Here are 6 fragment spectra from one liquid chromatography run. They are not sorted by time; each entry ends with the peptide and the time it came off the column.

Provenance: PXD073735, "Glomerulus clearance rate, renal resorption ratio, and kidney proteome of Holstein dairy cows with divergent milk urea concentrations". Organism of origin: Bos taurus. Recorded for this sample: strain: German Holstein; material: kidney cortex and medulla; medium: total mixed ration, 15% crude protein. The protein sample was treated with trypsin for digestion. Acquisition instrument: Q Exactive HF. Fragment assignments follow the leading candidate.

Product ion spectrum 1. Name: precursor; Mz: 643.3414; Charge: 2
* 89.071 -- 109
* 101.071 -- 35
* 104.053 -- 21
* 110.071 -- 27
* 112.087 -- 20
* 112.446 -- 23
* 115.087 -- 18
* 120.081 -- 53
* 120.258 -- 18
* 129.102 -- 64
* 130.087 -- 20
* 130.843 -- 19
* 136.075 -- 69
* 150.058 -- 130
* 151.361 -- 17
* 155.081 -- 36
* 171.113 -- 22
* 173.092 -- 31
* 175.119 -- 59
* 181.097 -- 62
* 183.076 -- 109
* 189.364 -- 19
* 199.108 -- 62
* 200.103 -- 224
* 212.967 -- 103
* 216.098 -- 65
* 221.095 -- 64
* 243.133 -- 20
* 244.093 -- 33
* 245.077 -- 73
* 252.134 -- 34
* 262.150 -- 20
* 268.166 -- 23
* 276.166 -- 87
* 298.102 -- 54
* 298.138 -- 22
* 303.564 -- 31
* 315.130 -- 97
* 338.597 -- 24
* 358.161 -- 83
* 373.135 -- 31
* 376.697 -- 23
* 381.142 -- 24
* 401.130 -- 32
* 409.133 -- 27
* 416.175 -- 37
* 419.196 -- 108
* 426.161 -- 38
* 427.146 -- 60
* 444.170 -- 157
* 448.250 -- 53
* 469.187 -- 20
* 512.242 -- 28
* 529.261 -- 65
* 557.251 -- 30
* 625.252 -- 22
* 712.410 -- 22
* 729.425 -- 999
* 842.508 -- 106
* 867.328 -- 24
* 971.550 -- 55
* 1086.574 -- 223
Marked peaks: [(175.119, "y1"), (262.150, "y2"), (448.250, "y4"), (729.425, "y7"), (842.508, "y8"), (971.550, "y9"), (1086.574, "y10"), (200.103, "b2"), (315.130, "b3"), (444.170, "b4"), (557.251, "b5"), (183.076, "b2-NH3"), (298.102, "b3-NH3"), (426.161, "b4-H2O"), (427.146, "b4-NH3"), (416.175, "a4"), (529.261, "a5"), (216.098, "QD-CO internal"), (243.133, "EI internal"), (244.093, "QD internal"), (245.077, "DE internal"), (358.161, "DEI internal"), (373.135, "QDE internal"), (101.071, "imm(Q)"), (112.087, "imm(R-NH3)")]
Leading candidate: AQDEIPALSVSR (99%)
Eluted at 48.0 min

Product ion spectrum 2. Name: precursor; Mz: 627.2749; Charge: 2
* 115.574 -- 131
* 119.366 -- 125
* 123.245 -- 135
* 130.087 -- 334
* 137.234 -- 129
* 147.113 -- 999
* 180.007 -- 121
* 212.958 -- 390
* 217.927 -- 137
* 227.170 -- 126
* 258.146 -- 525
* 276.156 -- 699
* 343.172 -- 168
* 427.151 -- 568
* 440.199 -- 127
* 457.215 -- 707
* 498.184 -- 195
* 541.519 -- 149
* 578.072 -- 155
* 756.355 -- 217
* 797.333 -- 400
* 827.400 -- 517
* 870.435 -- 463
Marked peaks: [(147.113, "y1"), (276.156, "y2"), (427.151, "y3"), (498.184, "y4"), (797.333, "y7"), (343.172, "b3"), (457.215, "b4"), (756.355, "b7"), (827.400, "b8"), (130.087, "y1-NH3"), (258.146, "y2-H2O")]
Leading candidate: RGENPTTAC[+47.9847]EK (90%)
Eluted at 9.3 min

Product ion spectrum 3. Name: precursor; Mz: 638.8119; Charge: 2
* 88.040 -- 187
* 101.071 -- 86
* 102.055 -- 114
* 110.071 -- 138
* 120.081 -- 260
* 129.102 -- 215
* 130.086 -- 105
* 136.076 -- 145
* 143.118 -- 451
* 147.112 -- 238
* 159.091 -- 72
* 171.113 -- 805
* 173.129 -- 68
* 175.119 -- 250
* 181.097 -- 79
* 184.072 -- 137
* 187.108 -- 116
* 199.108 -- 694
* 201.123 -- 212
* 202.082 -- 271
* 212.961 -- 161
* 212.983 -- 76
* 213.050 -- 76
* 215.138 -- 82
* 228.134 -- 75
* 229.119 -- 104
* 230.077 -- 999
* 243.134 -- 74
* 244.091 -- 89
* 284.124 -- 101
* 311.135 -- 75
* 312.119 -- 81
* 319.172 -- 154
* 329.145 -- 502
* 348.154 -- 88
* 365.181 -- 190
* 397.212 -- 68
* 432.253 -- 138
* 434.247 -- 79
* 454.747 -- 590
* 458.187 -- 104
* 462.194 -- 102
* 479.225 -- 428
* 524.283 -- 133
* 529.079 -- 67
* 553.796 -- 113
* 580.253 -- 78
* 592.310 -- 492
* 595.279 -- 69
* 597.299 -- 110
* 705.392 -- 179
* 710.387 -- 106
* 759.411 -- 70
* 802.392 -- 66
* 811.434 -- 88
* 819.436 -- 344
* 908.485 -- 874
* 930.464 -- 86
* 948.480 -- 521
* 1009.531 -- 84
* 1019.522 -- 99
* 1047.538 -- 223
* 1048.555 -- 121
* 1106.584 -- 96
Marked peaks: [(147.112, "y1"), (365.181, "y2"), (479.225, "y3"), (592.310, "y4"), (705.392, "y5"), (819.436, "y6"), (948.480, "y7"), (1047.538, "y8"), (524.283, "y8++"), (230.077, "b2"), (329.145, "b3"), (458.187, "b4"), (129.102, "y1-H2O"), (130.086, "y1-NH3"), (348.154, "y2-NH3"), (462.194, "y3-NH3"), (930.464, "y7-H2O"), (213.050, "b2-NH3"), (311.135, "b3-H2O"), (312.119, "b3-NH3"), (202.082, "a2"), (201.123, "VE-CO internal"), (228.134, "NI internal"), (229.119, "VE internal"), (244.091, "EN internal"), (88.040, "imm(D)"), (102.055, "imm(E)"), (159.091, "imm(W)")]
Leading candidate: NDVENILNW[+31.9898]K (90%)
Eluted at 63.5 min

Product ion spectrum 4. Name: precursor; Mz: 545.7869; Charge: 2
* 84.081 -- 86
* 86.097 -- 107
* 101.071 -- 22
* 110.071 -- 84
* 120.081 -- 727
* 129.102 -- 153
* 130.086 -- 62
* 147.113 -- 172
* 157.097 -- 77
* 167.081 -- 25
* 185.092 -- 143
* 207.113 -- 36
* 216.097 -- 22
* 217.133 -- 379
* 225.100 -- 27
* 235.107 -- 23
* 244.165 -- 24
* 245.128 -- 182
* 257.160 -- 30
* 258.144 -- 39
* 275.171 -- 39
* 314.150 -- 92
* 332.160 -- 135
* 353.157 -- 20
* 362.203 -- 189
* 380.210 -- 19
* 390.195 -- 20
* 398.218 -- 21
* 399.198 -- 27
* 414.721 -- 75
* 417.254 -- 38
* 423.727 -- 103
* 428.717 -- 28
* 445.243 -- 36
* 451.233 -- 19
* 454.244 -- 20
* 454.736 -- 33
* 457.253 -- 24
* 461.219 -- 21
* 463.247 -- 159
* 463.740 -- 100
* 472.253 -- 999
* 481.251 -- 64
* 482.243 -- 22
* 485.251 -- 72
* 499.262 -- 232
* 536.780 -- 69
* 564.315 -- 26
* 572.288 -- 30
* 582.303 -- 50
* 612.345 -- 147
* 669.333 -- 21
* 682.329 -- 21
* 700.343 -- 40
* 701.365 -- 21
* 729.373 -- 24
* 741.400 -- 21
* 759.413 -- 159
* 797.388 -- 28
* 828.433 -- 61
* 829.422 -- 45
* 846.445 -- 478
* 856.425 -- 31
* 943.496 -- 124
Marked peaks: [(147.113, "y1"), (275.171, "y2"), (362.203, "y3"), (499.262, "y4"), (612.345, "y5"), (759.413, "y6"), (380.210, "y6++"), (846.445, "y7"), (423.727, "y7++"), (943.496, "y8"), (472.253, "y8++"), (245.128, "b2"), (332.160, "b3"), (729.373, "b6"), (129.102, "y1-H2O"), (130.086, "y1-NH3"), (257.160, "y2-H2O"), (258.144, "y2-NH3"), (481.251, "y4-H2O"), (741.400, "y6-H2O"), (828.433, "y7-H2O"), (829.422, "y7-NH3"), (414.721, "y7-H2O++"), (463.247, "y8-H2O++"), (463.740, "y8-NH3++"), (314.150, "b3-H2O"), (461.219, "b4-H2O"), (217.133, "a2"), (536.780, "p-H2O++"), (157.097, "PS-CO internal"), (167.081, "PS-H2O internal"), (185.092, "PS internal"), (207.113, "SF-CO internal"), (216.097, "SQ internal"), (225.100, "HS internal"), (235.107, "SF internal"), (353.157, "HSQ internal"), (398.218, "FIH internal"), (445.243, "PSFI internal"), (485.251, "SFIH internal"), (582.303, "PSFIH internal"), (669.333, "PSFIHS internal"), (84.081, "imm(K-NH3)"), (86.097, "imm(L/I)"), (101.071, "imm(Q)"), (110.071, "imm(H)"), (120.081, "imm(F)")]
Leading candidate: FPSFIHSQK (99%)
Eluted at 70.2 min

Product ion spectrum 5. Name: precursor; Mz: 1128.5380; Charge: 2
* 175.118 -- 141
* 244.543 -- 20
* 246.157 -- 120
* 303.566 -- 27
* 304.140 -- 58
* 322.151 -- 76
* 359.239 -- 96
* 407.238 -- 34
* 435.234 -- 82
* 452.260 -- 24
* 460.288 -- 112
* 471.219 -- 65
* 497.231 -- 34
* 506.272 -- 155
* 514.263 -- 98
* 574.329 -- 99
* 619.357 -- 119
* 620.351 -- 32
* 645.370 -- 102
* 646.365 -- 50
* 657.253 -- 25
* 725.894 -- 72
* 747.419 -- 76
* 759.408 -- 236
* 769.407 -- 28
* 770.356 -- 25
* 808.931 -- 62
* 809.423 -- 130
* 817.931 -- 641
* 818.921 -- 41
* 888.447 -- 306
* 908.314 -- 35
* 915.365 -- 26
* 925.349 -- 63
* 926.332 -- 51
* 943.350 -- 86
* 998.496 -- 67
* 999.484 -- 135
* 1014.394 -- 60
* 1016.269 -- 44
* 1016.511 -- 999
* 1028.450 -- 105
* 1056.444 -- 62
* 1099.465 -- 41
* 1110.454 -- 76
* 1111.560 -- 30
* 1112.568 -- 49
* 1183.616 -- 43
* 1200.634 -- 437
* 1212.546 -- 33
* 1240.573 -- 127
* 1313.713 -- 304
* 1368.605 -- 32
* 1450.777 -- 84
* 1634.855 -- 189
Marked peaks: [(175.118, "y1"), (246.157, "y2"), (359.239, "y3"), (460.288, "y4"), (574.329, "y5"), (645.370, "y6"), (759.408, "y7"), (888.447, "y8"), (1016.511, "y9"), (1200.634, "y11"), (1313.713, "y12"), (1450.777, "y13"), (725.894, "y13++"), (769.407, "y14++"), (1634.855, "y15"), (817.931, "y15++"), (471.219, "b4"), (943.350, "b8"), (1056.444, "b9"), (1240.573, "b11"), (1368.605, "b12"), (998.496, "y9-H2O"), (999.484, "y9-NH3"), (1112.568, "y10-NH3"), (1183.616, "y11-NH3"), (808.931, "y15-H2O++"), (809.423, "y15-NH3++"), (925.349, "b8-H2O"), (926.332, "b8-NH3"), (1110.454, "b10-NH3"), (915.365, "a8"), (1028.450, "a9"), (304.140, "PSH-H2O internal"), (322.151, "PSH internal"), (435.234, "PSHL internal"), (506.272, "PSHLA internal"), (619.357, "PSHLAI internal")]
Leading candidate: IDNQC[+47.9847]PSHLAIQENANTLAR (90%)
Eluted at 48.9 min

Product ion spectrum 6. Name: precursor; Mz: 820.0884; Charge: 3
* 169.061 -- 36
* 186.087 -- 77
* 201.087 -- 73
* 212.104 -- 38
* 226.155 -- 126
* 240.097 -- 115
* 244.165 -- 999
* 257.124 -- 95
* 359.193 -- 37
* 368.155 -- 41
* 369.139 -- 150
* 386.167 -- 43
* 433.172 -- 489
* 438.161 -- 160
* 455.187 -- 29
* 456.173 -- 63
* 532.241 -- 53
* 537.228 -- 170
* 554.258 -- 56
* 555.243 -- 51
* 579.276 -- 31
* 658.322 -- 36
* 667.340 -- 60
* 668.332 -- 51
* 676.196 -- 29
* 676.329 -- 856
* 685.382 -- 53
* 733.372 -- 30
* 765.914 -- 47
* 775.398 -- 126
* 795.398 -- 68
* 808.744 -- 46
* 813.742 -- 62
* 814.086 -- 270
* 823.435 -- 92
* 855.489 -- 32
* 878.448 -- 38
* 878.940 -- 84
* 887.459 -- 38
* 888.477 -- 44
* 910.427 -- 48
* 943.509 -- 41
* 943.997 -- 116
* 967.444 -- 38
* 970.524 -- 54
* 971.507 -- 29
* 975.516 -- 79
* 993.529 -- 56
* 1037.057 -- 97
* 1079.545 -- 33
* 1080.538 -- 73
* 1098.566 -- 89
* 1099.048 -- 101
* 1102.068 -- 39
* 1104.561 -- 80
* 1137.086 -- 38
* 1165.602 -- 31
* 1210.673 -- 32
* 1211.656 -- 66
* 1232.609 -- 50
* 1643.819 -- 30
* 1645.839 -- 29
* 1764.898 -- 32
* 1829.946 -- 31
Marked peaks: [(244.165, "y2"), (359.193, "y3"), (579.276, "y5"), (676.329, "y6"), (775.398, "y7"), (888.477, "y8"), (975.516, "y9"), (1104.561, "y10"), (1232.609, "y11"), (765.914, "y14++"), (1645.839, "y15"), (823.435, "y15++"), (887.459, "y16++"), (943.997, "y17++"), (993.529, "y18++"), (1037.057, "y19++"), (1137.086, "y21++"), (1165.602, "y22++"), (186.087, "b2"), (257.124, "b3"), (386.167, "b4"), (226.155, "y2-H2O"), (658.322, "y6-H2O"), (878.448, "y16-H2O++"), (878.940, "y16-NH3++"), (169.061, "b2-NH3"), (240.097, "b3-NH3"), (368.155, "b4-H2O"), (369.139, "b4-NH3"), (455.187, "b5-H2O"), (456.173, "b5-NH3"), (554.258, "b6-H2O"), (555.243, "b6-NH3"), (667.340, "b7-H2O"), (668.332, "b7-NH3"), (795.398, "b8-H2O"), (910.427, "b9-H2O"), (967.444, "b10-H2O"), (1080.538, "b11-H2O"), (733.372, "b14-H2O++"), (1764.898, "b17-H2O"), (1099.048, "b21-H2O++"), (814.086, "p-H2O+++"), (201.087, "AE internal"), (433.172, "PGYD internal")]
Leading candidate: QGAESVLQN[+0.9840]GLKQESLVPGYDPK (98%)
Eluted at 60.7 min